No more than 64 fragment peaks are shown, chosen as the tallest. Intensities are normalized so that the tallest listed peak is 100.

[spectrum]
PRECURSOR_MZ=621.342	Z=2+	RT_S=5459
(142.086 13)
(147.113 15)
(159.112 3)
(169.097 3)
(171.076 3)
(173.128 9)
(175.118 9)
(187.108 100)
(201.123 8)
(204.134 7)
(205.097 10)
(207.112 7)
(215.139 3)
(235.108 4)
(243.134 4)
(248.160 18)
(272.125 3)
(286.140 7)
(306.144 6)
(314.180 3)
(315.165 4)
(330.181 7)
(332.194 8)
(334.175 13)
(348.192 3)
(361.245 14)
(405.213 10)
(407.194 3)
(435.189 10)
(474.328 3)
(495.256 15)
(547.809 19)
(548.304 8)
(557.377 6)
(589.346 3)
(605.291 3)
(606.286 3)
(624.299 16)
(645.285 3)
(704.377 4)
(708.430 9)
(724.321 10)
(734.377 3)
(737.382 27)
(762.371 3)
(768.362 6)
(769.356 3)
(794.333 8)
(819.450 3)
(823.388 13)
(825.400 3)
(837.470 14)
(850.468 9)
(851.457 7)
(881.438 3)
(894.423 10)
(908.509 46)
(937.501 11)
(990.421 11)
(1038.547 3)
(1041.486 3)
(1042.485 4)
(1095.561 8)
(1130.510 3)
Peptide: FK(+58.01)AEAYILTK 75%
Interpreted peaks: y8 = 908.509, y9 2+ = 547.809, y2 = 248.160, y1 = 147.113, y7 = 837.470, y3 = 361.245, b2 = 334.175, int. AEAY = 435.189, b3 = 405.213, y6 = 708.430, b9 = 1095.561, b6 = 768.362, int. AEA = 272.125, int. AYI = 348.192, y4 = 474.328, b7 = 881.438, b5 = 605.291

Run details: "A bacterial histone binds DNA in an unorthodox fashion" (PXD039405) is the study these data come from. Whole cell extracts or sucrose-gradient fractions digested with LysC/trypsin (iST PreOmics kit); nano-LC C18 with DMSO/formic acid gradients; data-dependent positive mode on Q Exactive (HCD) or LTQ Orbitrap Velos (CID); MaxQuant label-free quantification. The sample: organism: Bdellovibrio bacteriovorus; material: cells; extract: whole cell extract; method: Q Exactive, HCD, 120 min gradient. The protease used was trypsin. Fragmented by HCD.